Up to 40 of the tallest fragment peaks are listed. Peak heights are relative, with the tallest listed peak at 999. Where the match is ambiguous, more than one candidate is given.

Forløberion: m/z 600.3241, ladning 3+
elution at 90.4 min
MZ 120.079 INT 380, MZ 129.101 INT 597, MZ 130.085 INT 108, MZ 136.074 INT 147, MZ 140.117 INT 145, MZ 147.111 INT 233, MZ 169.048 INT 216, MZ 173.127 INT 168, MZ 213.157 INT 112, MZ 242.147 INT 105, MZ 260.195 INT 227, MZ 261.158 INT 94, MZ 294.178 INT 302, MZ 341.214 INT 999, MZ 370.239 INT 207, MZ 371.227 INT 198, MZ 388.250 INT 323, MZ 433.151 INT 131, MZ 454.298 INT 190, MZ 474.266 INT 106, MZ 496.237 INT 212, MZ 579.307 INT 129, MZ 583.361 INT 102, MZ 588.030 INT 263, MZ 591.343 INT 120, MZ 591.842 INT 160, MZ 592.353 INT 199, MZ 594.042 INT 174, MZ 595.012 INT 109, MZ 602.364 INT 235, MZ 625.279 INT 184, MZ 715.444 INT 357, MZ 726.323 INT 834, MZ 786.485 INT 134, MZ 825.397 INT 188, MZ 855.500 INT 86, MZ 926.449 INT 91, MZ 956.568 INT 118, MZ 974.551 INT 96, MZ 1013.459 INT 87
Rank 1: KIFVGGLASTVTESDFK
Reliability: 70%
Not ruled out: KLFVGGLASTVTESDFK (30%)
Leucine and isoleucine cannot be told apart here.
Peak annotations, assuming the first:
* 147.111 = y1
* 294.178 = y2
* 496.237 = y4
* 625.279 = y5
* 726.323 = y6
* 825.397 = y7
* 926.449 = y8
* 1013.459 = y9
* 602.364 = b6
* 715.444 = b7
* 786.485 = b8
* 974.551 = b10
* 129.101 = y1-H2O
* 130.085 = y1-NH3
* 855.500 = b9-H2O
* 956.568 = b10-H2O
* 242.147 = internal GLA
* 261.158 = internal IF
* 433.151 = internal TESD
* 120.079 = immonium F

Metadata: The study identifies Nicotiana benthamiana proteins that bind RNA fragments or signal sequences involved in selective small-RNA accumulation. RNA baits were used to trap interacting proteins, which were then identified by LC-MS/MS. Recorded for this sample: organism: Nicotiana benthamiana. Proteins were cut into peptides with trypsin. Precursors were fragmented using HCD; instrument: Orbitrap Exploris 480.